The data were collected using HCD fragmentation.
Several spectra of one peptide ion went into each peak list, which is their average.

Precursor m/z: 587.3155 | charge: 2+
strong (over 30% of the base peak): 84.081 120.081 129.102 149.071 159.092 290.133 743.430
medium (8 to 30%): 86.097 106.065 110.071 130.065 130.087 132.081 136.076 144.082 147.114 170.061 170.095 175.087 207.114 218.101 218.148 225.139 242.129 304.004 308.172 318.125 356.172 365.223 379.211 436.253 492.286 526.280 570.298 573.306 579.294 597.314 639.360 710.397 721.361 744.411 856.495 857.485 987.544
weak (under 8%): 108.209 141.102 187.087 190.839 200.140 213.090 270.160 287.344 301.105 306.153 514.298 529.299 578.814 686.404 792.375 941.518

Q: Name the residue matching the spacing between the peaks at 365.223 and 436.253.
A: A difference of 71.030 is observed; it matches alanine (A), residue mass 71.037.

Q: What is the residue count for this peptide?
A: The peptide is 10 residues long.

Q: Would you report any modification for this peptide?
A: Nope.

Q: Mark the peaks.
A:
147.114  y1 +K
218.148  y2 +A
365.223  y3 +F
436.253  y4 +A
573.306  y5 +H
686.404  y6 +L
743.430  y7 +G
856.495  y8 +I
987.544  y9 +M
318.125  b2 +WM
129.102  y1-H2O
130.087  y1-NH3
200.140  y2-H2O
290.133  a2
578.814  p-NH3^2+
308.172  internal GLH
356.172  internal HAF
379.211  internal GLHA
84.081  immonium K-NH3
86.097  immonium L/I
110.071  immonium H
120.081  immonium F
159.092  immonium W
857.485  y8 iso1

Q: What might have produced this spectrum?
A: WMIGLHAFAK, probability 99%

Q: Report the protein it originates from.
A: NADH-quinone oxidoreductase subunit I (nuoI, P0AFD6), residues 18 to 27.

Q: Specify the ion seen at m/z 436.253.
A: The peak at m/z 436.253 belongs to y4, i.e. the last 4 residues (AFAK), charge 1+.

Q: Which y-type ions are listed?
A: y1, y2, y3, y4, y5, y6, y7, y8 and y9.

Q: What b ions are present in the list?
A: b2.